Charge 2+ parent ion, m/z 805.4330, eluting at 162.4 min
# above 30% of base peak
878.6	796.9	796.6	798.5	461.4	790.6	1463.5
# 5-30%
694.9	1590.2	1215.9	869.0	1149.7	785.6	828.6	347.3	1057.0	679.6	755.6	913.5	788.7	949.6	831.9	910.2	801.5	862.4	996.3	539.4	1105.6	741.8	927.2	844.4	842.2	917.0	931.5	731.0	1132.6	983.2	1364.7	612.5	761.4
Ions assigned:
y3: 347.3
y4: 461.4
y6: 679.6
y8: 878.6
y9: 949.6
b9: 931.5
b11: 1149.7
b13: 1364.7
b8-H2O: 785.6
b9-H2O: 913.5
b11-NH3: 1132.6
precursor-H2O++: 796.6
Peptide matches:
1) TIADFLAAQAFNTVK | secure, 99%
Mods: none; Formula: C74H116N18O22; Calculated mass: 1608.8512 Da; Mass error: +0.2 ppm; Matched intensity: 39%; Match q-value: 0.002; Protein match: Bifunctional purine biosynthesis protein PurH domain-containing protein (dnl_28010, A0A975B8A4); Protein positions: 206-220; Observed mass: 1608.851 Da; Residues whose order the peaks leave open: T1-L6, A8-Q9, A10-F11, V14-K15

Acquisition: Sample origin: Desulfonema limicola str. Jadebusen. Experimental condition: strain: Jadebusen; material: cells; extract: whole-cell urea/thiourea lysate, tryptic in-solution digest (shotgun). Enzyme: trypsin. The data come from Bruker Daltonics amaZon series. Fragment m/z values are accurate only to about 0.5.